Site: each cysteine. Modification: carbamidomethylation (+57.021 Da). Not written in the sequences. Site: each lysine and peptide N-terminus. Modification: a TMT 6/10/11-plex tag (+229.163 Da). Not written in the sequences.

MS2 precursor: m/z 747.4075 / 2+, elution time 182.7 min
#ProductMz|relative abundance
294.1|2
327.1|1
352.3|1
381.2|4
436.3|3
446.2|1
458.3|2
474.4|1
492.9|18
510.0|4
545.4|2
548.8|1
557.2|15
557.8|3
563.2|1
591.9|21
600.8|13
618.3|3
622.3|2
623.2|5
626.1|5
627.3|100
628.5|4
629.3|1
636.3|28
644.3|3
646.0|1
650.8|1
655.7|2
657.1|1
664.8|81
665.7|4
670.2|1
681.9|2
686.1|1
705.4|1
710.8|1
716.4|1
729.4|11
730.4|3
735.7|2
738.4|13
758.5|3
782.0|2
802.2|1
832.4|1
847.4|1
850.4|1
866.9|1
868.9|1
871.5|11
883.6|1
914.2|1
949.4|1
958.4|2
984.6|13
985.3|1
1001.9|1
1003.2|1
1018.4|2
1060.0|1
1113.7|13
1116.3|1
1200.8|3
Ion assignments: 294.1 y3, 381.2 y4, 510.0 y5, 623.2 y6, 644.3 b4, 738.4 prec-18(2+), 758.5 b5, 871.5 b6, 984.6 b7, 1113.7 b8, 1200.8 b9
Leading candidate: TDVVNLLESAGF
How sure: high, 90%
Molecular formula: C64[13C]4H109N14[15N]O22 | Calculated mass: 1492.7976 Da | Backbone bonds with an ion: 6 of 11 | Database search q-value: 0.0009 | Taxon: Paratrimastix pyriformis | Cleavage: one end was not made by the enzyme

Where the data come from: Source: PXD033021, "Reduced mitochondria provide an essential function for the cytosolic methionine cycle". The sample analysed here came from Paratrimastix pyriformis. Digestion: trypsin. Measured on Orbitrap Fusion (CID). Fragment m/z values are accurate only to about 0.5.